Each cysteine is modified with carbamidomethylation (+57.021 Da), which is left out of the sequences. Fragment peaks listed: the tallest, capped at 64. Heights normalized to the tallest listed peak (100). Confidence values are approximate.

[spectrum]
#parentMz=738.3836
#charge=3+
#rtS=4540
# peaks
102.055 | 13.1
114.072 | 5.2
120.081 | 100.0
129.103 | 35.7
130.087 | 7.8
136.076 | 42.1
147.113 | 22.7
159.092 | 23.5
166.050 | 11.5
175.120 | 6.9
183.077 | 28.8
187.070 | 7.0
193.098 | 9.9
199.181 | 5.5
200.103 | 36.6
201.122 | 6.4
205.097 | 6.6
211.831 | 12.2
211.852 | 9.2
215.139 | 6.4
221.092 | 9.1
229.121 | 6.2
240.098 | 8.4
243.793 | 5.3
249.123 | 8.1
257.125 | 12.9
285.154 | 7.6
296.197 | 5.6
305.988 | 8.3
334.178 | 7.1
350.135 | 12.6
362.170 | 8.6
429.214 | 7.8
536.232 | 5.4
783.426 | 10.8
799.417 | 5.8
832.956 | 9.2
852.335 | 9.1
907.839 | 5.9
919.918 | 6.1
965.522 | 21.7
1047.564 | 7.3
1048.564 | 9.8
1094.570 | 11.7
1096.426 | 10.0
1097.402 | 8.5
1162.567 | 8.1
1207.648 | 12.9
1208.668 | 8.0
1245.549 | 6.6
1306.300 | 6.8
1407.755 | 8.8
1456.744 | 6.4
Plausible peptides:
#1 AQGYEVGTSLLEIDKVEYAK (90%)
Bonds covered: 9 of 19; Species: Clostridioides difficile
Fragment annotation: 102.055 imm. E | 129.103 y1-H2O | 130.087 y1-NH3 | 136.076 imm. Y | 147.113 y1 | 183.077 b2-NH3 | 200.103 b2 | 201.122 y2-NH3 | 240.098 b3-NH3 | 257.125 b3 | 350.135 int GYE | 783.426 y14++ | 832.956 y15++ | 965.522 y8 | 1094.570 y9 | 1207.648 y10 | 1407.755 y12

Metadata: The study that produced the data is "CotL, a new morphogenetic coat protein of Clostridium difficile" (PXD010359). In terms of species, the sample is from Clostridioides difficile 630. Sample details: strain: 630; material: spores; extract: total spore proteins, urea 8 M. The protease used was trypsin. MS/MS on Q Exactive HF, fragmentation by HCD.